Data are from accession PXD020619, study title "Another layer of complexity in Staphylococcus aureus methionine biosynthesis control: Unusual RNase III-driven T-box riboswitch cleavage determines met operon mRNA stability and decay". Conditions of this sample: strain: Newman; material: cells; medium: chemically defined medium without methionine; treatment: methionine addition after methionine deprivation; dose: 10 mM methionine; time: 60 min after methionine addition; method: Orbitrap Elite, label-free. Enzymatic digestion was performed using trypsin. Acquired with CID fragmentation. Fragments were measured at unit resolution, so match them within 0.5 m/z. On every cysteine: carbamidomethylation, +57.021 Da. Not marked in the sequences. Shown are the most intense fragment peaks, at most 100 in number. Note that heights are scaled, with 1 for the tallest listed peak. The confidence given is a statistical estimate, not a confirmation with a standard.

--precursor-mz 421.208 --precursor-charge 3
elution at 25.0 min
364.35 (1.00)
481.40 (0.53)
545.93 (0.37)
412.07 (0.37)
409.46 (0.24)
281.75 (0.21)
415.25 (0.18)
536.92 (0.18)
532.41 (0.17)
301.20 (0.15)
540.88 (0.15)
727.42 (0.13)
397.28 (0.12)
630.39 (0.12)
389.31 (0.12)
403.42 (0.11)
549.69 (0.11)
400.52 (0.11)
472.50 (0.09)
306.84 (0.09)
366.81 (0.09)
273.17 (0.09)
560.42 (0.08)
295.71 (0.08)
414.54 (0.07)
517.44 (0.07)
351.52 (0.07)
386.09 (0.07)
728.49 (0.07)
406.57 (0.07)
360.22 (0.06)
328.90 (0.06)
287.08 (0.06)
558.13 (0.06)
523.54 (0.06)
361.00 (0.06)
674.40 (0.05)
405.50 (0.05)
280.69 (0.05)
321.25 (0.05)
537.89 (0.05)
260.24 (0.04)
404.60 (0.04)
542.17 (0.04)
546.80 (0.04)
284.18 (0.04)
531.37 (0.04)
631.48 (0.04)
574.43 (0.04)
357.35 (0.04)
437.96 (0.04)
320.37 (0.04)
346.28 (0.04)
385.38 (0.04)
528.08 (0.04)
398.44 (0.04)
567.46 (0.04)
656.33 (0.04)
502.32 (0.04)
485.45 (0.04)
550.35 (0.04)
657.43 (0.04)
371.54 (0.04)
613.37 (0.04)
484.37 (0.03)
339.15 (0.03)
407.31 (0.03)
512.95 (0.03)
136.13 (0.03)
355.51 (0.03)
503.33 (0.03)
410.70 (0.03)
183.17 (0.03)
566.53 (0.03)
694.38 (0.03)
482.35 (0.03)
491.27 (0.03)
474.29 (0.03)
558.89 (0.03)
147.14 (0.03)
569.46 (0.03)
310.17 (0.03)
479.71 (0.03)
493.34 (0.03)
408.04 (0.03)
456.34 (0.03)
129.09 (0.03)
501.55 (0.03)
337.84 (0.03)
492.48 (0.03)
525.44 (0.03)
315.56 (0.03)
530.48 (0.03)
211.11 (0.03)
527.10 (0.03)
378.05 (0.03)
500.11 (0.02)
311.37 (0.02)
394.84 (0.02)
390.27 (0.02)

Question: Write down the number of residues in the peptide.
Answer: Number of residues: 9.

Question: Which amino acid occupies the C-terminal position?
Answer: Lysine (K).

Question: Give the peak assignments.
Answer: 147.14: y1 | 260.24: y2 | 397.28: y3 | 560.42: y4 | 674.40: y5 | 481.40: y7++ | 301.20: b2 | 472.50: y7-H2O++ | 540.88: y8-H2O++ | 273.17: a2 | 415.25: parent-H2O+++ | 398.44: y3 isotope

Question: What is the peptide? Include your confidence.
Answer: YHTWNYHLK (high)

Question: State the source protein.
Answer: Uncharacterized protein (NWMN_1653, A0A0H3KDD9), residues 14 to 22.